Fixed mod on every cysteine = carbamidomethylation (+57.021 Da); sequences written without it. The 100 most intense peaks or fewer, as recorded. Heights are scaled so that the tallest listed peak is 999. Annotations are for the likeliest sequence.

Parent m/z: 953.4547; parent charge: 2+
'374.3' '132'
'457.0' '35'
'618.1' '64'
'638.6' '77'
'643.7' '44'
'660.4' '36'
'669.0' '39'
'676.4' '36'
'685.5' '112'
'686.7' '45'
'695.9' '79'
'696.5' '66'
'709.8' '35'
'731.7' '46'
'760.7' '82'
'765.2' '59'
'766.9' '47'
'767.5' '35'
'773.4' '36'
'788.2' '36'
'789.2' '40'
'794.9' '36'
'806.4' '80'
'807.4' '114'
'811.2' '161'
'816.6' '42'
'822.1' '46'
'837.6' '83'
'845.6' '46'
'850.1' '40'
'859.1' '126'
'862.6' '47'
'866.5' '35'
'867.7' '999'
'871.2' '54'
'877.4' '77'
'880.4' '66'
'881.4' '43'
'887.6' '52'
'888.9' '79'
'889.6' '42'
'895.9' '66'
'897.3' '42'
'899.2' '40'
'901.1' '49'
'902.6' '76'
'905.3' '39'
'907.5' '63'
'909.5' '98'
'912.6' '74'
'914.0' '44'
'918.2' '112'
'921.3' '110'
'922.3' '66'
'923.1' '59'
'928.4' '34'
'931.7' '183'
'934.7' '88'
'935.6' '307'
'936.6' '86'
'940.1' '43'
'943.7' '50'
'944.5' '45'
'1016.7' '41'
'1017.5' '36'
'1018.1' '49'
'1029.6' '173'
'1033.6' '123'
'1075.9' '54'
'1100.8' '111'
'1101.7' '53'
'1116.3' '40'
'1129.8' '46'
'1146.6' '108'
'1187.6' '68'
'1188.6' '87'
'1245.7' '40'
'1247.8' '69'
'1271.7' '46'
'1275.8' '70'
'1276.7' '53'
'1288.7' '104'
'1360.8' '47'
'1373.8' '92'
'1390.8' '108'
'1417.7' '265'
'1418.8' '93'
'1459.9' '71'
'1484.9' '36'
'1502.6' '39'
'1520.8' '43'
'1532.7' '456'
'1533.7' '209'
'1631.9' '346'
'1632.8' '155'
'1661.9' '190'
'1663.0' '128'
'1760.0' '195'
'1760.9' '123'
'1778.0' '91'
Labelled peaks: y3 374.3 | y7 806.4 | y8 877.4 | y9 1033.6 | y10 1146.6 | y11 1275.8 | y12 1390.8 | y14(2+) 811.2 | y15(2+) 867.7 | b9 1029.6 | b10 1100.8 | b11 1187.6 | b12 1288.7 | b13 1417.7 | b14 1532.7 | b15 1631.9 | b16 1760.0 | y12-NH3 1373.8 | b12-NH3 1271.7 | y13(2+) or b7 760.7 | b10+i 1101.7 | y11+i 1276.7 | b13+i 1418.8 | b14+i 1533.7 | b15+i 1632.8 | b16+i 1760.9
Candidate peptides:
1. GDITEDELRASTEDVQK [99%]
Mods: none; Chemical formula: C77H128N22O34; Explained intensity: 48%; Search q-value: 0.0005; Species: Bacillus subtilis; Specificity: one end was not made by the enzyme; Order taken from the database: G1-D2, T4-E5

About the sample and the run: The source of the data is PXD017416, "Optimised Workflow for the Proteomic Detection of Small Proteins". Species sampled: Bacillus subtilis subsp. subtilis str. 168. Recorded for this sample: strain: 168 trp+; material: cells (intracellular proteins); extract: Lys-C digest; method: LTQ Orbitrap Elite, CID. The spectra were recorded with CID fragmentation. MS2 resolution: low (0.5 m/z tolerance).